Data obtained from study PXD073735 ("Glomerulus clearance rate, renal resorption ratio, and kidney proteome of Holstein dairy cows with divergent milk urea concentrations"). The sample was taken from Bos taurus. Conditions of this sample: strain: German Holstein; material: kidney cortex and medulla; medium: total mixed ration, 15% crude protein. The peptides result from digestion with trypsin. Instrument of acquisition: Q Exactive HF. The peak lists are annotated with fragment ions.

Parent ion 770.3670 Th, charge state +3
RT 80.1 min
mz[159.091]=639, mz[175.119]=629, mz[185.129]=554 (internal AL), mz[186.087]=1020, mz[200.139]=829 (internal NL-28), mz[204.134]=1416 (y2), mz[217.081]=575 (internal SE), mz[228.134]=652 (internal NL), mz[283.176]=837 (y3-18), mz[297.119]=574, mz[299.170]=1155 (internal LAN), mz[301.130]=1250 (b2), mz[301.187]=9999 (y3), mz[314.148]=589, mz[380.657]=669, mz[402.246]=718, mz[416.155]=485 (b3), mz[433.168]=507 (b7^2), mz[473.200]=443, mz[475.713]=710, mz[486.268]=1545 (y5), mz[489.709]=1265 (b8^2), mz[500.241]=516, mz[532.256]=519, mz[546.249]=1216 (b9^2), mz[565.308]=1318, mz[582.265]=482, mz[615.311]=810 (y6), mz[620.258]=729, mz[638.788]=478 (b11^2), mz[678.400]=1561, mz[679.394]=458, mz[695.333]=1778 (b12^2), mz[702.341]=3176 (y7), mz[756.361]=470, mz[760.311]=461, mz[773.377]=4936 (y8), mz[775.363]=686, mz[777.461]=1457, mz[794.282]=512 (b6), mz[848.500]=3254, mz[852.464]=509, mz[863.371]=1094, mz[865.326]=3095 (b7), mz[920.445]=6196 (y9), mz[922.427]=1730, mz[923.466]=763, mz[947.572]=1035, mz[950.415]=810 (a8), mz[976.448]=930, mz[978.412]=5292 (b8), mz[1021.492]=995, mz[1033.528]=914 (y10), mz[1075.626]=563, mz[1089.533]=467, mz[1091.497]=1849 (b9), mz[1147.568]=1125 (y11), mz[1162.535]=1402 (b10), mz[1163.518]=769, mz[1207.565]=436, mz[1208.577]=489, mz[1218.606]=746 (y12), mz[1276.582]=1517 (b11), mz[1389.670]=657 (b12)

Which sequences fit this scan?
YHDFGC[Propionamide]ALLANLFASEGQPGK
Assignment confidence: very likely
Next best: none
Probably co-isolated: QGQYSPMAIEEQVAVIYAGVR (3+), giving y1 at 175.119, b2 at 186.087, b3 at 314.148, y4 at 402.246, y5 at 565.308, y7 at 777.461, y8 at 848.500, b8 at 863.371, y9 at 947.572, b9 at 976.448, y10 at 1075.626